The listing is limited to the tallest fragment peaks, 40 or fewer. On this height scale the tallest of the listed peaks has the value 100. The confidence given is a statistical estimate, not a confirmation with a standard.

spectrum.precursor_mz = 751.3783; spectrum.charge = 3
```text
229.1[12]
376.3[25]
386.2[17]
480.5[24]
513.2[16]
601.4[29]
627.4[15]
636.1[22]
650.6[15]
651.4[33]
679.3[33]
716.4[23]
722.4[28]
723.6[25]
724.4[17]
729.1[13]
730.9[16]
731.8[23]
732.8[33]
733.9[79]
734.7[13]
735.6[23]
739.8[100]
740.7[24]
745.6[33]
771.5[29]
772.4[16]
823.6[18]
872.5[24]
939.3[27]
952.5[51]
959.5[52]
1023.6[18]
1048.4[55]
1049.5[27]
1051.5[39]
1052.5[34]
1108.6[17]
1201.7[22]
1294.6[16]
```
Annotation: 376.3 is y1, 513.2 is y2, 627.4 is y3, 771.5 is y5, 872.5 is y6, 959.5 is y7, 480.5 is y7^2+, 1201.7 is y10, 601.4 is y10^2+, 679.3 is b5, 952.5 is b8, 1051.5 is b9, 1108.6 is b10, 939.3 is b18^2+, 386.2 is b2-18 or y5^2+, 745.6 is parent-18^3+, 772.4 is y5 isotope
Peptide candidates: {"(tmt)-SSSSTGSEVGGQSTGSNHK(tmt)": "99%"}
Monoisotopic mass: 2251.1082 Da
Mass error: +2.1 ppm
Share of listed intensity explained: 41%
Bond coverage: 10 of 18
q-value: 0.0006
Source protein: Trinucleotide repeat-containing gene 6B protein (TNRC6B, Q9UPQ9)
Protein's organism: Homo sapiens
Neutral mass: 2251.113 Da
Order not fixed by the main ion series: S1-T5, G6-E8, G11-Q12, G15-S16

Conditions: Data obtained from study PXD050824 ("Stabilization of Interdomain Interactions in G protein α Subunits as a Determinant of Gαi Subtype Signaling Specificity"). The sample comes from Homo sapiens. Peptides were produced with trypsin as the protease. MS/MS on Orbitrap Fusion, fragmentation by CID. Fragments were measured at unit resolution, so match them within 0.5 m/z.